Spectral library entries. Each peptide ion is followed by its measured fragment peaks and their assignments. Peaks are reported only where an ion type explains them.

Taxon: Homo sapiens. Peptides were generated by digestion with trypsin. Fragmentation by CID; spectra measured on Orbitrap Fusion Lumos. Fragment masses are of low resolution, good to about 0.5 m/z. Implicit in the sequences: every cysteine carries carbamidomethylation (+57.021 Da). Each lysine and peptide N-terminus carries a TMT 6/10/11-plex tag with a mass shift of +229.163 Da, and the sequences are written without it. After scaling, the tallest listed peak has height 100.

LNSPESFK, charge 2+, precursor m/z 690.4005
315.3 [11.5%] <a1>
343.2 [24.8%] <b1>
376.3 [30.2%] <y1>
457.2 [31.4%] <b2>
516.3 [18.8%] <a3>
523.4 [16.4%] <y2>
544.3 [46.6%] <b3>
610.4 [52.6%] <y3>
681.6 [97.0%] <prec-H2O^2+>
770.4 [36.1%] <b5>
836.4 [100.0%] <y5>
857.5 [13.8%] <b6>
923.5 [38.5%] <y6>
1004.5 [19.8%] <b7>
1037.5 [59.5%] <y7>
ID confidence: 99%